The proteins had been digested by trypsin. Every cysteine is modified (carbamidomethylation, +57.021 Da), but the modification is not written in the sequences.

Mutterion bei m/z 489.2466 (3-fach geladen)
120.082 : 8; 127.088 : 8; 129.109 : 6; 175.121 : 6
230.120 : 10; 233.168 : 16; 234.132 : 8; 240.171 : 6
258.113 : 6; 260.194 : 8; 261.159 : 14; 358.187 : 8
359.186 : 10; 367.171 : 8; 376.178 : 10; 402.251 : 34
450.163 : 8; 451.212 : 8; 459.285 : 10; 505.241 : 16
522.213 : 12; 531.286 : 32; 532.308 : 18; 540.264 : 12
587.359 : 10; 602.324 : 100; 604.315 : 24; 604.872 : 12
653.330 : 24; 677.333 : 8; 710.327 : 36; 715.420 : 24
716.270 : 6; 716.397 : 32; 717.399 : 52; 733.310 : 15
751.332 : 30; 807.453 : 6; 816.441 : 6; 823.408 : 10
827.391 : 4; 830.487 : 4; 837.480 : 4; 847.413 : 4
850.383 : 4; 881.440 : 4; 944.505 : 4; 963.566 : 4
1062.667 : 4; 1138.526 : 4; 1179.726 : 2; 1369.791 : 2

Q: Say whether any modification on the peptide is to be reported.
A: No modification to report.

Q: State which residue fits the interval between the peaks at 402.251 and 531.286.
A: Gap: 129.035 | Match: glutamate (E) | Residue mass: 129.043

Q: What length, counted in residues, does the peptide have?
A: 12 residues long.

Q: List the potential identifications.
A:
#1 TQYEQTLAELNR (near certain)

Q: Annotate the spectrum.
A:
175.121,y1+
230.120,b2+
402.251,y3+
522.213,b4+
531.286,y4+
602.324,y5+
715.420,y6+
733.310,b6-H2O+
751.332,b6+
816.441,y7+
847.413,b7-NH3+
944.505,y8+

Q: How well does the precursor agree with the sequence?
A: The error is -2.0 ppm, given a calculated m/z of 489.2476.

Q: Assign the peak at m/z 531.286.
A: m/z 531.286 is identified as y4+, representing the last 4 residues (ELNR), charge 1+.

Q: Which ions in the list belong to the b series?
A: b2, b4 and b6.